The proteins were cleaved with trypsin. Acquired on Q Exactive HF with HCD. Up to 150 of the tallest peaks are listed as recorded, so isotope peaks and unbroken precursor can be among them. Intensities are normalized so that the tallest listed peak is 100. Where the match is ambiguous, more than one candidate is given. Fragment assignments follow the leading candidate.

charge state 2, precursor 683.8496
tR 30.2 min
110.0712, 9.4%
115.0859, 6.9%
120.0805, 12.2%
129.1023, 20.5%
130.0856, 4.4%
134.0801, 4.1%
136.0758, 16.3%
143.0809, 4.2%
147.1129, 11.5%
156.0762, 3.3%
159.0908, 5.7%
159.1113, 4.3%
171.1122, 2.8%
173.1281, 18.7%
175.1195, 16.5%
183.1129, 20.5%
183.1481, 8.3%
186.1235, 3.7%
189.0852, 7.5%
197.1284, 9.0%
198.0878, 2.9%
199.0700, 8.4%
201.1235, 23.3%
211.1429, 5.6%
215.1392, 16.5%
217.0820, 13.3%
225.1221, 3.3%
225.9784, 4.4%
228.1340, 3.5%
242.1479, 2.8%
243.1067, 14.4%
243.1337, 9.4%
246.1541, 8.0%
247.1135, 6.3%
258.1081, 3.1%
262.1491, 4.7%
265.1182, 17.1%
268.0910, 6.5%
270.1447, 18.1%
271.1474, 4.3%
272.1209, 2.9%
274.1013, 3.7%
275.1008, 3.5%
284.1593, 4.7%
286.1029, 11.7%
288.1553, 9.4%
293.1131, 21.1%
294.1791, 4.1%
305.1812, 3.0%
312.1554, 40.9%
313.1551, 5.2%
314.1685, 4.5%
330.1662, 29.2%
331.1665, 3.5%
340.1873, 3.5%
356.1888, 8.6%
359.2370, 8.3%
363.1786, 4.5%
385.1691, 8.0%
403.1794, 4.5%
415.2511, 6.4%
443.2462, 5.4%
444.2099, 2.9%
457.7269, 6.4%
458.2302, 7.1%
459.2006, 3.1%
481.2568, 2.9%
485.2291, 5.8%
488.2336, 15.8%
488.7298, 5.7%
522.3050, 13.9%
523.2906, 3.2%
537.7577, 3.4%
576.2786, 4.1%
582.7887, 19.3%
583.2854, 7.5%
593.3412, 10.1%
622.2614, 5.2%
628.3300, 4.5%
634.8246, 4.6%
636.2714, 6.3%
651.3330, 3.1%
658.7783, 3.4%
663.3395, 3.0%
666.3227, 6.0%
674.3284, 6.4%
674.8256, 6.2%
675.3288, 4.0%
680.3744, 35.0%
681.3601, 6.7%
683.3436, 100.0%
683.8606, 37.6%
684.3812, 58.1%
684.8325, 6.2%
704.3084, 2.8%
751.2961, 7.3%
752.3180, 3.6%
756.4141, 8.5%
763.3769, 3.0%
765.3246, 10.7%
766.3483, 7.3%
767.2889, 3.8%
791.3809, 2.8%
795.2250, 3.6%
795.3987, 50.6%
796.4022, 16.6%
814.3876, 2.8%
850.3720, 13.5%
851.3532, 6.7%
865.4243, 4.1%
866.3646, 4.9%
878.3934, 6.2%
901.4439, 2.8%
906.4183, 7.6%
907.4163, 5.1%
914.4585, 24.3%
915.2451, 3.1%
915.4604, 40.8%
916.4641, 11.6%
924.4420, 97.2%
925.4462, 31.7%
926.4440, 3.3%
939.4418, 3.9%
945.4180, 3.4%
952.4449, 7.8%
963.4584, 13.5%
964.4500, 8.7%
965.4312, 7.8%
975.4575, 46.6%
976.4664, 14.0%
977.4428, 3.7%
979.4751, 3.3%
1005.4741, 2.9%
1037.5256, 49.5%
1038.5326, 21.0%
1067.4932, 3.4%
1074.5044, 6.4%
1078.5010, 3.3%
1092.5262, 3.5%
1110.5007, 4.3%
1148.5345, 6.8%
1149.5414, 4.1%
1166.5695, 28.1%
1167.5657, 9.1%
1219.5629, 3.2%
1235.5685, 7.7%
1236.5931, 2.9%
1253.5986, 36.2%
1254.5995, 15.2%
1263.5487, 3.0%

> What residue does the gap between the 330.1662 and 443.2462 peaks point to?
Difference 113.0800, in line with leucine or isoleucine (L/I) (residue mass 113.0841).

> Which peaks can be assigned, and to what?
175.1195 [y1+] | 246.1541 [y2+] | 359.2370 [y3+] | 522.3050 [y4+] | 593.3412 [y5+] | 680.3744 [y6+] | 795.3987 [y7+] | 924.4420 [y8+] | 1037.5256 [y9+] | 1166.5695 [y10+] | 1253.5986 [y11+] | 201.1235 [b2+] | 330.1662 [b3+] | 443.2462 [b4+] | 663.3395 [y6-NH3+] | 183.1129 [b2-H2O+] | 312.1554 [b3-H2O+] | 173.1281 [a2+] | 189.0852 [internal-SE-CO] | 199.0700 [internal-SE-H2O] | 215.1392 [internal-EI-CO] | 217.0820 [internal-SE] | 225.1221 [internal-EI-H2O] | 243.1337 [internal-EI] | 274.1013 [internal-DSA] | 136.0758 [imm. Y] | 331.1665 [b3+ iso1] | 796.4022 [y7+ iso1] | 925.4462 [y8+ iso1] | 926.4440 [y8+ iso2] | 1038.5326 [y9+ iso1] | 1167.5657 [y10+ iso1] | 1254.5995 [y11+ iso1]

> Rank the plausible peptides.
1. ISEIEDSAYLAR | near certain, 99%

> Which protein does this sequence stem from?
Inhibitor of nuclear factor kappa-B kinase subunit alpha (F2P81_020168, A0A6A4S337), residues 928 to 939; the same sequence is also encoded elsewhere (other genes: 2).